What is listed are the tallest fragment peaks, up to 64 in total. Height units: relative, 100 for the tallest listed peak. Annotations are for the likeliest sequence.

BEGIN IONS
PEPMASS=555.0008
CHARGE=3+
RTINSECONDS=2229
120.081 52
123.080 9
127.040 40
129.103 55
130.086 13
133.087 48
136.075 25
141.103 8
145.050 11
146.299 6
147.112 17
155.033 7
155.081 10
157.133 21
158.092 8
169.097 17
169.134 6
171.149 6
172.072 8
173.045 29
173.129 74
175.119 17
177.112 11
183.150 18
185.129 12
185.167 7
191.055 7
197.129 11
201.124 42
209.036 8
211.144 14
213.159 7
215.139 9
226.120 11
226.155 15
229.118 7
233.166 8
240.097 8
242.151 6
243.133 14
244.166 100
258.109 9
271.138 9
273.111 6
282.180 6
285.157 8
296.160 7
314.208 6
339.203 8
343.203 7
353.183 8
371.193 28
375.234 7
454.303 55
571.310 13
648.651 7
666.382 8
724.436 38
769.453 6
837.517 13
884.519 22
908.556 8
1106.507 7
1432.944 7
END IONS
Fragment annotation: 244.166 is y2, 173.129 is a2, 129.103 is y1-H2O, 454.303 is y4, 201.124 is b2, 724.436 is y7, 371.193 is int IEQ, 147.112 is y1, 226.155 is y2-H2O, 130.086 is y1-NH3, 571.310 is b5, 837.517 is y8, 271.138 is int GNV, 353.183 is int IEQ-H2O, 285.157 is int LGN, 666.382 is b6-H2O, 908.556 is y9, 314.208 is b3, 242.151 is int ALG
Candidate: TVIEQIAALGNVPLPK, probability 99%
Modifications: none
Error: +5.4 ppm
Matched intensity: 47%
Backbone bonds with an ion: 9 of 15
From protein: Putative Acyltransferase (NITMOv2_0358, A0A0K2G7E9)
Residues: 194-209
Organism: Nitrospira moscoviensis
Measured neutral mass: 1661.981 Da

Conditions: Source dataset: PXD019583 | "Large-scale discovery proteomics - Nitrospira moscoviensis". The sample was prepared from Nitrospira moscoviensis. Deep discovery proteomics of the nitrite-oxidizing bacterium Nitrospira moscoviensis grown on nitrite in a membrane bioreactor, to confirm expression of a genome-scale metabolic model. A soluble/whole-cell protein digest was split into 8 high pH reversed-phase fractions, and a membrane protein fraction was digested with five protease schemes; each was injected in duplicate. Experimental condition: strain: M-1; genome: NZ_CP011801.1; material: cells; medium: NOB mineral salts medium with nitrite; setting: membrane bioreactor, steady state; extract: membrane protein fraction (DDM solubilised). Proteins were subjected to digestion with trypsin. Instrument = Q Exactive.